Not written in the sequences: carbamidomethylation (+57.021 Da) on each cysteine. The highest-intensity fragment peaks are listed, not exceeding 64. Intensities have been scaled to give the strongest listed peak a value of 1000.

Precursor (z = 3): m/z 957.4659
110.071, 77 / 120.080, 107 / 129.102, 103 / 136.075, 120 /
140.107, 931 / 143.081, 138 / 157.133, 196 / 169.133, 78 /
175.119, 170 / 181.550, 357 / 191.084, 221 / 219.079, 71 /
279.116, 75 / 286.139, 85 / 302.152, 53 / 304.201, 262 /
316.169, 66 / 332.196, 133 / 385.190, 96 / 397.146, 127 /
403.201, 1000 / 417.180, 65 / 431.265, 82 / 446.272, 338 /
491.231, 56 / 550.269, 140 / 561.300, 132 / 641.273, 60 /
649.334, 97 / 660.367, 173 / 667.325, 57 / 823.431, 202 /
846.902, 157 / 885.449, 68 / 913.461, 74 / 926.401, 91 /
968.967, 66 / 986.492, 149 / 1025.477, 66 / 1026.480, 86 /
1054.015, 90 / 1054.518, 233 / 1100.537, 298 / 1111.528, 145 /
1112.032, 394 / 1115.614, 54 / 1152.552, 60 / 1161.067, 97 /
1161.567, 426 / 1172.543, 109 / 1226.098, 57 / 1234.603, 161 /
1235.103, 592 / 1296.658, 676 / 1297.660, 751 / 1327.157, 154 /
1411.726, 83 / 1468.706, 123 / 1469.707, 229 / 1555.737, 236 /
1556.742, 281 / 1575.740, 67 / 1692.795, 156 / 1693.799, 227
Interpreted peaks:
175.119: y1
446.272: y4
561.300: y5
660.367: y6
823.431: y7
986.492: y8
1100.537: y9
1296.658: y11
1468.706: y13
1555.737: y14
1692.795: y15
846.902: y15++
968.967: y17++
1054.015: y19++
1111.528: y20++
1161.067: y21++
1234.603: y22++
219.079: b2
403.201: b3
550.269: b4
649.334: b5
1152.552: y21-NH3++
385.190: b3-H2O
316.169: b5-H2O++
1161.567: b10-NH3
191.084: a2
286.139: internal DGL
302.152: internal GLM
304.201: internal K[+56.0262]F-CO
332.196: internal K[+56.0262]F
397.146: internal HSGD
417.180: internal DGLM
431.265: internal K[+56.0262]FV
110.071: imm(H)
120.080: imm(F)
136.075: imm(Y)
1297.660: y11 iso1
1556.742: y14 iso1
1693.799: y15 iso1
Best candidate: SMK[+56.0262]FVDGLMIHSGDPVNYYVDTAVR (0.90)
Mods: propionylation on K3
Precursor error: -0.7 ppm
Explained intensity: 64%
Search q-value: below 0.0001
Taxon: Homo sapiens
Order not shown by the fragments: S1-M2, G7-L8, M9-I10, G13-D14, P15-V16, T22-V24

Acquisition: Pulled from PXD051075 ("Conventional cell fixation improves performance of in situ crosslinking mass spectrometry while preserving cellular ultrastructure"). Species in the dataset: Escherichia coli and Homo sapiens. Sample conditions: strain: A549; material: cells; treatment: 4% formaldehyde fixation; dose: 1 mM labeling reagent; time: 30 min labeling; medium: Ham's F-12K with 10% FBS. Enzyme: trypsin. Spectra from Orbitrap Eclipse, fragmentation method HCD.